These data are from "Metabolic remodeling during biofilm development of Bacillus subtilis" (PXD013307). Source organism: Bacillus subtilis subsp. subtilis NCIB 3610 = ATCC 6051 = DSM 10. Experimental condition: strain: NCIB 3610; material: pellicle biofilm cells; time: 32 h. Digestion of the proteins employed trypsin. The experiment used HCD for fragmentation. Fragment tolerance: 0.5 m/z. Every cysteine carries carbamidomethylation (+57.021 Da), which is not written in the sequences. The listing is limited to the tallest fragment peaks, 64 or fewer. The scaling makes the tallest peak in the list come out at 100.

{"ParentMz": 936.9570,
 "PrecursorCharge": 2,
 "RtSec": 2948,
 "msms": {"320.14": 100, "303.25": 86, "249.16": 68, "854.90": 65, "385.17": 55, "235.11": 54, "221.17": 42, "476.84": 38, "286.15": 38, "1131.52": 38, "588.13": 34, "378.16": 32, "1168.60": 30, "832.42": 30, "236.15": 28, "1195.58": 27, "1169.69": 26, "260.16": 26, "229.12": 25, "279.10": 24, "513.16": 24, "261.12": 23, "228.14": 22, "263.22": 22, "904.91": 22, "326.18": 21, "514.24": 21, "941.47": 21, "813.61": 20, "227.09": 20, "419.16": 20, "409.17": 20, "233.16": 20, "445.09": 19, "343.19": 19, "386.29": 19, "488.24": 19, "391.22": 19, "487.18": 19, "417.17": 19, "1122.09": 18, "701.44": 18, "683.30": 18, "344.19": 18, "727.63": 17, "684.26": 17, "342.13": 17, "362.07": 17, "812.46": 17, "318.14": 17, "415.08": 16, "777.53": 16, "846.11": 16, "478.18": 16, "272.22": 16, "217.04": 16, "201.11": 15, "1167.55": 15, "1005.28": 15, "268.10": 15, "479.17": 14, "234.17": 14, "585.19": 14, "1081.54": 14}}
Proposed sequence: TFAVCVTM(ox)DMLGLDKR
Assignment confidence: probable, 95%
Alternatives: nothing close
Mods: oxidation on M8
Molecular formula: C79H133N21O25S3
Theoretical neutral mass: 1871.8944 Da
Precursor mass error: +2.7 ppm
Bonds covered: 7 of 15
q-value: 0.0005
Taxon: Bacillus subtilis
Precursor neutral mass: 1871.899 Da
Ion assignments:
303.25: y2
701.44: y6
832.42: y7
1195.58: y10
777.53: y13 2+
249.16: b2
320.14: b3
419.16: b4
286.15: y2-NH3
221.17: a2
391.22: a4